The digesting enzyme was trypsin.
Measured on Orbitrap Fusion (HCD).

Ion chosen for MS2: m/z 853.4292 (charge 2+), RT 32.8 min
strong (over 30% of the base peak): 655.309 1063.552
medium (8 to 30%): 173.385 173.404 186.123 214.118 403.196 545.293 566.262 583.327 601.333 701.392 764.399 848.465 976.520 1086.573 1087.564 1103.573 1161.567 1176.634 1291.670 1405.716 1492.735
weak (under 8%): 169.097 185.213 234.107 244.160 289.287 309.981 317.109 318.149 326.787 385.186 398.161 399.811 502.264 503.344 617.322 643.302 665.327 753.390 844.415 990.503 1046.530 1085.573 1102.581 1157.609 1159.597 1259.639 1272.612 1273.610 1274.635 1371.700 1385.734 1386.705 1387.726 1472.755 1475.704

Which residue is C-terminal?
The residue is asparagine (N).

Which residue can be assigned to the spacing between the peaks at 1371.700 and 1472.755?
Measured gap 101.055 versus residue mass 101.048: a match to threonine (T).

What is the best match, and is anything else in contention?
NVSNDLSQFRPLTTN
Reliability: 99%
Runners-up: none in contention

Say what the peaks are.
| m/z | ion |
|---|---|
| 186.123 | a2 |
| 214.118 | b2 |
| 234.107 | y2 |
| 317.109 | int(SND) |
| 398.161 | b4-NH3 |
| 545.293 | y5 |
| 643.302 | b6 |
| 701.392 | y6 |
| 844.415 | p-H2O++ |
| 848.465 | y7 |
| 976.520 | y8 |
| 1046.530 | y9-NH3 |
| 1063.552 | y9 |
| 1159.597 | y10-NH3 |
| 1161.567 | b10 |
| 1176.634 | y10 |
| 1274.635 | y11-NH3 |
| 1291.670 | y11 |
| 1371.700 | b12 |
| 1405.716 | y12 |
| 1472.755 | b13 |
| 1475.704 | y13-NH3 |
| 1492.735 | y13 |